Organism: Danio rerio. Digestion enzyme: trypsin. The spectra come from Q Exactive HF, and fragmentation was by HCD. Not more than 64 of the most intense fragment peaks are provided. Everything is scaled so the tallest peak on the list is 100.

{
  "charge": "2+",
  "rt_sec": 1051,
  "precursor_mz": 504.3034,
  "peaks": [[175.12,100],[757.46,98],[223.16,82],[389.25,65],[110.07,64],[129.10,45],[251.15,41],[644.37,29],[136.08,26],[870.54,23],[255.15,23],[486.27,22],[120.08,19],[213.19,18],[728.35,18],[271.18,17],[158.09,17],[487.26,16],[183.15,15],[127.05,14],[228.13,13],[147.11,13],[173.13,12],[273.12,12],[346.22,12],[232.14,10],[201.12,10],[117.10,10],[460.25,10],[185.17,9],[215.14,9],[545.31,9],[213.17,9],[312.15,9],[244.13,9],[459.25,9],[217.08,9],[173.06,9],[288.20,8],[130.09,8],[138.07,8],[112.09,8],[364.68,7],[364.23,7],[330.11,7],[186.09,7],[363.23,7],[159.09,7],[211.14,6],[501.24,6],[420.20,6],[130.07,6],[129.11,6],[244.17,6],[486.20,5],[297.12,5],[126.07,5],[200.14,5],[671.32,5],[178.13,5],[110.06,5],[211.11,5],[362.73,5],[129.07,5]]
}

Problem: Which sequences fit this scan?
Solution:
* HIIVLAEGR | very high, 99%

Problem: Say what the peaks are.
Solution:
mz,ion
110.07,immonium H
112.09,immonium R-NH3
129.11,immonium R
158.09,y1-NH3+
175.12,y1+
223.16,a2+
232.14,y2+
251.15,b2+
346.22,b3-H2O+
364.23,b3+
545.31,y5+
644.37,y6+
757.46,y7+
870.54,y8+

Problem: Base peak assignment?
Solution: The peak at m/z 175.12 is the ion y1+, which here means the last residue (R), charge 1+.

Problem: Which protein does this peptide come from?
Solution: adenosylhomocysteinase (ahcy, Q803T5), residues 336 to 344.

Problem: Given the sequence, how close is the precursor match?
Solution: Using the theoretical m/z of 504.3035, one obtains an error of -0.1 ppm.